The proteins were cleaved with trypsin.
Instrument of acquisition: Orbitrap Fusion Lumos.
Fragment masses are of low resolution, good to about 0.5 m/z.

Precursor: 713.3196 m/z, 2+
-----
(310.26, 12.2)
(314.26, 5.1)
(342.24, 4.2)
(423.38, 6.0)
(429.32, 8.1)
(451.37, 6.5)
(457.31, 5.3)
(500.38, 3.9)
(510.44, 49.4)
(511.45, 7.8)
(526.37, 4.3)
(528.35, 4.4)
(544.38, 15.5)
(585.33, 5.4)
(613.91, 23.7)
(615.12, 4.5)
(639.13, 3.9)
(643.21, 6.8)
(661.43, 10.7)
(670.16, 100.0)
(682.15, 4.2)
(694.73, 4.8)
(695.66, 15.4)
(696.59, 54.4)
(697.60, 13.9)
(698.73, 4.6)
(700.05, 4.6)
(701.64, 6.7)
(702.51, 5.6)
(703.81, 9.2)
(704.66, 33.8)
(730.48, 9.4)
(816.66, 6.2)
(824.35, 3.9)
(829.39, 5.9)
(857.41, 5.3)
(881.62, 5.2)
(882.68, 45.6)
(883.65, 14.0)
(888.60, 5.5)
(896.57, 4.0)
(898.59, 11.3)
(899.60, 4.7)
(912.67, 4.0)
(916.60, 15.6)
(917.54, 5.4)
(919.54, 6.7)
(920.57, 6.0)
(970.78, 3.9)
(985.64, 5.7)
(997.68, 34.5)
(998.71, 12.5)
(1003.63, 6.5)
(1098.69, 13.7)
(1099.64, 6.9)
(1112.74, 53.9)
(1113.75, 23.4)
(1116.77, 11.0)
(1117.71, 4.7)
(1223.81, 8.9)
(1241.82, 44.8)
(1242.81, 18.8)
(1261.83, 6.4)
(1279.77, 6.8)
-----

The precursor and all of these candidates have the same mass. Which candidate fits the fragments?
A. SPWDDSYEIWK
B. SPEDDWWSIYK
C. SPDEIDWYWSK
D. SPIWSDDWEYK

B, which is SPEDDWWSIYK. Matched b and y ions stand at 4 for A, 17 for B, 5 for C and 5 for D.

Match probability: 99%
Assignments: 310.26 [y2 +YK], 423.38 [y3 +I], 510.44 [y4 +S], 696.59 [y5 +W], 882.68 [y6 +W], 997.68 [y7 +D], 1112.74 [y8 +D], 1241.82 [y9 +E], 670.16 [y10(2+) +P], 314.26 [b3 +SPE], 429.32 [b4 +D], 544.38 [b5 +D], 730.48 [b6 +W], 916.60 [b7 +W], 1003.63 [b8 +S], 1116.77 [b9 +I], 1279.77 [b10 +Y], 1223.81 [y9-H2O], 526.37 [b5-H2O], 898.59 [b7-H2O], 985.64 [b8-H2O], 1098.69 [b9-H2O], 1261.83 [b10-H2O], 888.60 [a7], 704.66 [parent-H2O(2+)], 511.45 [y4 iso1], 697.60 [y5 iso1], 883.65 [y6 iso1], 899.60 [b7-H2O iso1], 917.54 [b7 iso1], 998.71 [y7 iso1], 1099.64 [b9-H2O iso1], 1113.75 [y8 iso1], 1117.71 [b9 iso1], 1242.81 [y9 iso1]